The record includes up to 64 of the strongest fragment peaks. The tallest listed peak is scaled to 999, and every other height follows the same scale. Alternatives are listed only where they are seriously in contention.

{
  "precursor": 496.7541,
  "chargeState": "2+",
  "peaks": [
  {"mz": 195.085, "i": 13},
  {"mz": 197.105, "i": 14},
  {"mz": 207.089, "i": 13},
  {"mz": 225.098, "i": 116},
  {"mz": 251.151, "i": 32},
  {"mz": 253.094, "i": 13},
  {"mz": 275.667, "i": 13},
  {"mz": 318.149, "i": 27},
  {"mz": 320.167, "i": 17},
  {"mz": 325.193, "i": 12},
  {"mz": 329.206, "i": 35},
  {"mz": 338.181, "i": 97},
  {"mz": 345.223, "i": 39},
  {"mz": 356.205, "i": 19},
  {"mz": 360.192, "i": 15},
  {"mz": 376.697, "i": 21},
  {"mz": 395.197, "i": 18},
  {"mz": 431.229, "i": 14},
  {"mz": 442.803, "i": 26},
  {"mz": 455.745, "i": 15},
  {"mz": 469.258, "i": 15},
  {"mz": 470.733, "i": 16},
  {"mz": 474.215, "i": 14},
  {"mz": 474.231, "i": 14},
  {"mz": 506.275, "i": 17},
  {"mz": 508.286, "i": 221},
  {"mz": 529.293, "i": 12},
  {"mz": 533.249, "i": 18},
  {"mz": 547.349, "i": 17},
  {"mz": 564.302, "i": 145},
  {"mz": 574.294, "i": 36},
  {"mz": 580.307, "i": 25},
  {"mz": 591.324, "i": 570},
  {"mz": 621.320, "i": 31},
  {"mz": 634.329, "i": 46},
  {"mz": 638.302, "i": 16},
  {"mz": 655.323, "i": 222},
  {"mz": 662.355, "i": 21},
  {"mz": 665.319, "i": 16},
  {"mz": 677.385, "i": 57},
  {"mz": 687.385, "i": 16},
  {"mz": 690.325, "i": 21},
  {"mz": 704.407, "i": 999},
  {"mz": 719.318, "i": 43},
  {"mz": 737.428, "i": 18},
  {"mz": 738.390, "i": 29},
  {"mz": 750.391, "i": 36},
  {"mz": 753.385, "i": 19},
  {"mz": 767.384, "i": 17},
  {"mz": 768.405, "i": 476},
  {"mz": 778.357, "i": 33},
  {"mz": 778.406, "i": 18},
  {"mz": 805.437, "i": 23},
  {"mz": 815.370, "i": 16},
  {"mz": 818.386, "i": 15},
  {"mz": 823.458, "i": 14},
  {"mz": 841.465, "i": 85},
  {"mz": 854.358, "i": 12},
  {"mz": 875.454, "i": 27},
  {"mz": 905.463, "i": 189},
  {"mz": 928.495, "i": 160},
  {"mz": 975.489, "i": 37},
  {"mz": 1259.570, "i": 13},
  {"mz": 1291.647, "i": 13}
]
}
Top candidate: SHLM[+15.9949]YAVR (prob. 0.99)
Modifications: oxidation on M4 | Elemental formula: C43H69N13O12S | Precursor error: +2.7 ppm | Bonds covered: 7 of 7 | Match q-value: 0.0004 | Order not fixed by the main ion series: none
Fragment matches: 345.22 y3+ | 508.29 y4+ | 655.32 y5+ | 768.41 y6+ | 905.46 y7+ | 225.10 b2+ | 338.18 b3+ | 719.32 b6+ | 818.39 b7+ | 591.32 y5-CH4SO+ | 638.30 y5-NH3+ | 704.41 y6-CH4SO+ | 841.47 y7-CH4SO+ | 207.09 b2-H2O+ | 320.17 b3-H2O+ | 197.11 a2+

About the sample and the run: Sampled organism(s): Mus musculus. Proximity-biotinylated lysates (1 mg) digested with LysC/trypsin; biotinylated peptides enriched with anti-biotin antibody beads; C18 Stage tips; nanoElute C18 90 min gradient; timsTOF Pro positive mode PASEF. Sample conditions: treatment: proximity-dependent biotinylation of Lima1 interactors; extract: anti-biotin antibody enrichment of biotinylated peptides. The sample was digested using trypsin. Instrument of acquisition: timsTOF Pro. Fragment m/z values are singly charged equivalents where a charge could be assigned, and as recorded otherwise.